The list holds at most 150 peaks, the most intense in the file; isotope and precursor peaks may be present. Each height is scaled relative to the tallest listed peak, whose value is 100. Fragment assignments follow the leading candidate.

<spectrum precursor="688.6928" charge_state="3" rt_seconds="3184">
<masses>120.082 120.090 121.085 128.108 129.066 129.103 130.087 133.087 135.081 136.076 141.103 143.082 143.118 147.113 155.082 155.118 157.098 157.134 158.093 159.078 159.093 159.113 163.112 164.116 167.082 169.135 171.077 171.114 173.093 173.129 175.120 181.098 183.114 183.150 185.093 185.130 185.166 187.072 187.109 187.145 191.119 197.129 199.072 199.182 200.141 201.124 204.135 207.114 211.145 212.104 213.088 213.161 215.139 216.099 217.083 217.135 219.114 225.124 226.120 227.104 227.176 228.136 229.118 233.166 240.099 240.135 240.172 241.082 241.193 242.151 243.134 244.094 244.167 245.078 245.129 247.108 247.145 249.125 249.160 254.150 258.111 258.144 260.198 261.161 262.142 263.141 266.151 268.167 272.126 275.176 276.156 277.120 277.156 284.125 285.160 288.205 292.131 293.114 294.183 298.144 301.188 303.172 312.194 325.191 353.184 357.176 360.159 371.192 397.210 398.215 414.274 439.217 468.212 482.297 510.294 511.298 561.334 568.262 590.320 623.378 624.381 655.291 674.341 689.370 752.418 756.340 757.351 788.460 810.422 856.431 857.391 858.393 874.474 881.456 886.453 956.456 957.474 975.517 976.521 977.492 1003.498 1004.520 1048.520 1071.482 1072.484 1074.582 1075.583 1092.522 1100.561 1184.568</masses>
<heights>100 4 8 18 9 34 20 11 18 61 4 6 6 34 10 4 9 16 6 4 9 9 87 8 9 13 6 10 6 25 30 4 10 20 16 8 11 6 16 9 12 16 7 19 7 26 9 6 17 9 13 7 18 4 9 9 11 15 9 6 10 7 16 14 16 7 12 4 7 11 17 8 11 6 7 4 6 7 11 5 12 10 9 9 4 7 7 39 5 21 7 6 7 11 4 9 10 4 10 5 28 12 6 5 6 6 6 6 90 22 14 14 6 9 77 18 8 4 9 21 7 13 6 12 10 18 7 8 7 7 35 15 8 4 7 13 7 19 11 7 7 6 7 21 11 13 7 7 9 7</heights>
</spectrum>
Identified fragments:
* 147.113 = y1 +K
* 276.156 = y2 +E
* 439.217 = y3 +Y
* 568.262 = y4 +E
* 655.291 = y5 +S
* 756.340 = y6 +T
* 857.391 = y7 +T
* 956.456 = y8 +V
* 1071.482 = y9 +D
* 1184.568 = y10 +L
* 268.167 = b2 +(+26.02)-IQ
* 397.210 = b3 +E
* 510.294 = b4 +I
* 623.378 = b5 +I
* 752.418 = b6 +E
* 129.103 = y1-H2O
* 130.087 = y1-NH3
* 258.144 = y2-H2O
* 240.172 = a2
* 482.297 = a4
* 353.184 = internal QEI-H2O
* 357.176 = internal QLD
* 371.192 = internal QEI
* 136.076 = imm(Y)
* 398.215 = b3 13C
* 511.298 = b4 13C
* 624.381 = b5 13C
* 858.393 = y7 13C
* 1072.484 = y9 13C
Hits:
1) (+26.02)-IQEIIEQLDVTTSEYEK - 90%
Modifications: an acetaldehyde adduct on the N-terminus
Precursor mass error: +12.4 ppm
Bond coverage: 15 of 16
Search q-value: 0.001
Protein match: 60 kDa heat shock protein, mitochondrial (HSPD1, P10809)
Residues: 371-387
Order not shown by the fragments: I1-Q2

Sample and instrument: The specimen is from Homo sapiens. Recorded for this sample: strain: HEK293T; material: nuclear extract; genotype: overexpression of HA-tagged ALKBH5; treatment: anti-HA affinity purification (bait HA-ALKBH5); medium: DMEM with 10% fetal bovine serum; extract: anti-HA immunoprecipitate, in-gel. The protease here was trypsin. The instrument was Q Exactive, and the fragmentation method was HCD.